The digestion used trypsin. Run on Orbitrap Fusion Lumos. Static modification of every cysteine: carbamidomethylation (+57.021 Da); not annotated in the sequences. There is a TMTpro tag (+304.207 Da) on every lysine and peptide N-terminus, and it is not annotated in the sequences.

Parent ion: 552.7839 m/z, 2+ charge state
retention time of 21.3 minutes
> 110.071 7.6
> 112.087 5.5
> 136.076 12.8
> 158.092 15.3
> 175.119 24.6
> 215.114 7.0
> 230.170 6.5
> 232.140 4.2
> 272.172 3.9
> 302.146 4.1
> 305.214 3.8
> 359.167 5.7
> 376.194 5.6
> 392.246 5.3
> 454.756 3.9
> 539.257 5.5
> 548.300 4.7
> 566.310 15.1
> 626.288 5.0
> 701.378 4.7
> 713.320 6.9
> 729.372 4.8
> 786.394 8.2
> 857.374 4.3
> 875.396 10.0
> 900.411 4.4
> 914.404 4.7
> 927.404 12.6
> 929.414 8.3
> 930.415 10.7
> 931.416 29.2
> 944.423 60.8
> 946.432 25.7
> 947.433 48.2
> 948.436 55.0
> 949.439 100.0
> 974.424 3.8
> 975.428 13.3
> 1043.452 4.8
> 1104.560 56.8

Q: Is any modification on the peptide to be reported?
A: No reportable modification.

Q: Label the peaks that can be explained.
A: y1 +R = 175.119, y2 +G = 232.140, y4 +GS = 376.194, y5 +Y = 539.257, y6 +S = 626.288, y7 +S = 713.320, b1 +S = 392.246, b3 +SS = 566.310, b4 +Y = 729.372, b5 +G = 786.394, y1-NH3 = 158.092, y2-NH3 = 215.114, y3-NH3 = 302.146, y4-NH3 = 359.167, b3-H2O = 548.300, a4 = 701.378, precursor = 1104.560, imm R-NH3 = 112.087, imm Y = 136.076, cleaved tag = 305.214

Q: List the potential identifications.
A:
1. SSSYGSGR, confident

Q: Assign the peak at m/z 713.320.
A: m/z 713.320 is identified as y7, representing the last 7 residues (SSYGSGR), charge 1+.

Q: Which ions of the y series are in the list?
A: y1, y2, y4, y5, y6 and y7.